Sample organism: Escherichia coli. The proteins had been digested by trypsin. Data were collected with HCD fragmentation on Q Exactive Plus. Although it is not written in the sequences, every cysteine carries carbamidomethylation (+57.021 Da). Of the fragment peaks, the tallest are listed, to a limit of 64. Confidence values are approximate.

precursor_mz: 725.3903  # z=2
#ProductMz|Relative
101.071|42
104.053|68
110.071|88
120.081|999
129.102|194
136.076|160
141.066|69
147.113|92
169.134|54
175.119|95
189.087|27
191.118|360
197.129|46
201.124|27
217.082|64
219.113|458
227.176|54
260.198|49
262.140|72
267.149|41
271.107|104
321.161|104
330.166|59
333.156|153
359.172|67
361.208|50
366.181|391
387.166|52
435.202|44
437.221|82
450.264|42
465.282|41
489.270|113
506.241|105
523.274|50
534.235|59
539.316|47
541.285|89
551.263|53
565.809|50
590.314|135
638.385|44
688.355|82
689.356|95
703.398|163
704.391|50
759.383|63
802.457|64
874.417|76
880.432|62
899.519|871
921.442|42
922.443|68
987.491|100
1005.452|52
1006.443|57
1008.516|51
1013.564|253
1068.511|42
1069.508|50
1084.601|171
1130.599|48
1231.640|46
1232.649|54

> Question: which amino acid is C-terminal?
K = lysine.

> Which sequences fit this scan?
{"AFFANPVLTGAVDK": 0.99}

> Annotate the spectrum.
120.081 F immonium, 899.519 y9, 219.113 b2, 366.181 b3, 191.118 a2, 1013.564 y10, 129.102 y1-H2O, 1084.601 y11, 703.398 y7, 333.156 internal FAN, 590.314 y6, 489.270 y5, 147.113 y1, 437.221 b4, 262.140 y2, 534.235 b5-NH3, 169.134 internal PV-CO, 551.263 b5, 361.208 y3, 539.316 internal PVLTGA, 197.129 internal PV, 450.264 y9^2

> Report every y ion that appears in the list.
y1, y2, y3, y5, y6, y7, y9, y10 and y11.

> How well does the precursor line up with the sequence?
Calculated m/z 725.3905 implies an error of -0.2 ppm.

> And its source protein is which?
2,3-bisphosphoglycerate-independent phosphoglycerate mutase (gpmI, Q8XDE9), residues 92 to 105.